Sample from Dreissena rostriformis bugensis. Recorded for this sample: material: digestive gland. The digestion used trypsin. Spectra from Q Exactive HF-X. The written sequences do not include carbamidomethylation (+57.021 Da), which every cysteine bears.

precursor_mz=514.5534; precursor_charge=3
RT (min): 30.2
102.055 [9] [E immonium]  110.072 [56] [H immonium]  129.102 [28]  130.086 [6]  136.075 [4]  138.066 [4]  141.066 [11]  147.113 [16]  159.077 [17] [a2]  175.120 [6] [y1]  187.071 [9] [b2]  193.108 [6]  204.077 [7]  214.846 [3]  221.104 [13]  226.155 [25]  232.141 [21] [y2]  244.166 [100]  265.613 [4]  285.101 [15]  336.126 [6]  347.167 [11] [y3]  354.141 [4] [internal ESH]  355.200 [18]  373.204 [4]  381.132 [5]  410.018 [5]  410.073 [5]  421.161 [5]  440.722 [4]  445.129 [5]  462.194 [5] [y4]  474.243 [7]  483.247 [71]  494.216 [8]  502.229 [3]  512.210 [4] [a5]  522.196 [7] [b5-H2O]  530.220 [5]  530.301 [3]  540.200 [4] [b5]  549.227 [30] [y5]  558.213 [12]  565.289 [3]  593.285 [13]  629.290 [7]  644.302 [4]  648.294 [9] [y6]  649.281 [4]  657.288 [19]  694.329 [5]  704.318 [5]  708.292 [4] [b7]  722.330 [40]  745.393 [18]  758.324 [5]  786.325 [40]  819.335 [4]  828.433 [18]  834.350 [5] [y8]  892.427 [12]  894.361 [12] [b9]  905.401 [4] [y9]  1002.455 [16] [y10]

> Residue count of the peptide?
15 residues in total.

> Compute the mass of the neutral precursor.
That works out to 1540.638 Da: (m/z − 1.00728) × 3.

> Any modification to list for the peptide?
No modifications to list.

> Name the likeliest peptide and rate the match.
GEESHPAADVSDDGR
Certainty: 0.99

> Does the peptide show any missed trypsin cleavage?
Zero.

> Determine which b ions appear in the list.
b2, b5, b7 and b9.

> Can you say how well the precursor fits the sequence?
The calculated m/z comes out at 514.5536, for an error of -0.4 ppm.